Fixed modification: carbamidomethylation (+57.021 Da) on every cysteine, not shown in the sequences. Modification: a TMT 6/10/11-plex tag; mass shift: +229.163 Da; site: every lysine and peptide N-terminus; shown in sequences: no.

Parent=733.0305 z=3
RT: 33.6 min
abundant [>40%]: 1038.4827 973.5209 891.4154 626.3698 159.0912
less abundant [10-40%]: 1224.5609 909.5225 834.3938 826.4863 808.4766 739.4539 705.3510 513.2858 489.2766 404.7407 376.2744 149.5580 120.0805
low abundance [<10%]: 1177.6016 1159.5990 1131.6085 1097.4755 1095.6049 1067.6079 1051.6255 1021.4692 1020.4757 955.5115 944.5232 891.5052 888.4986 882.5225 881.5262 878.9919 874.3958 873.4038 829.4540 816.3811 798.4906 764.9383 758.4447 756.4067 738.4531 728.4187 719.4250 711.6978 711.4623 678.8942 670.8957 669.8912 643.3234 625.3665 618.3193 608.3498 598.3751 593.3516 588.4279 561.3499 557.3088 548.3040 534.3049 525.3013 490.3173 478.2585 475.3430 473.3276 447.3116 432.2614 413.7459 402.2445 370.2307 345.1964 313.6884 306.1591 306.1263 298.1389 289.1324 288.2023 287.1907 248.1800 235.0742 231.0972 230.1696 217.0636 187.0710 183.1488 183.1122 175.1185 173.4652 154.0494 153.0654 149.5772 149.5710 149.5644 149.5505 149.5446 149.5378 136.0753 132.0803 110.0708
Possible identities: {"GPELLSM[Oxidation]WFGESESNIR": 0.99}
Modified residues: oxidation on M7
Chemical formula: C94[13C]4H150N23[15N]O31S
Theoretical neutral mass: 2196.0724 Da
Mass error: -1.2 ppm
Share of listed intensity explained: 72%
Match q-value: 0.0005
Species: Chaetomium thermophilum
Measured neutral mass: 2196.070 Da
Peak assignments:
- Imm-F, 120.0805
- Imm-W, 159.0912
- y1, 175.1185
- internal-GE, 187.0710
- internal-SM[Oxidation]-H2O, 217.0636
- whole tag, 230.1696
- internal-SM[Oxidation], 235.0742
- b1, 287.1907
- y2, 288.2023
- y3, 402.2445
- y4, 489.2766
- b3, 513.2858
- a4, 598.3751
- y5, 618.3193
- b4, 626.3698
- y6, 705.3510
- a5, 711.4623
- precursor-CH4SO³⁺, 711.6978
- b5, 739.4539
- a6, 798.4906
- b6-H2O, 808.4766
- y7-H2O, 816.3811
- b6, 826.4863
- y7, 834.3938
- y8-H2O, 873.4038
- y8-NH3, 874.3958
- y8, 891.4154
- b7-CH4SO, 909.5225
- b7-H2O, 955.5115
- b7, 973.5209
- y9-H2O, 1020.4757
- y9, 1038.4827
- b8-CH4SO, 1095.6049
- a8, 1131.6085
- b8, 1159.5990
- y10, 1224.5609

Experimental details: The sample is from Thermochaetoides thermophila. Recorded for this sample: strain: CGMCC 3.17990; material: mycelium; medium: CCM medium; time: 3 days growth; temperature: 30, 50 and 55 °C mixed in one TMT set; fraction: 5. Proteins were digested with trypsin. Acquisition details: instrument Q Exactive Plus, fragmentation HCD.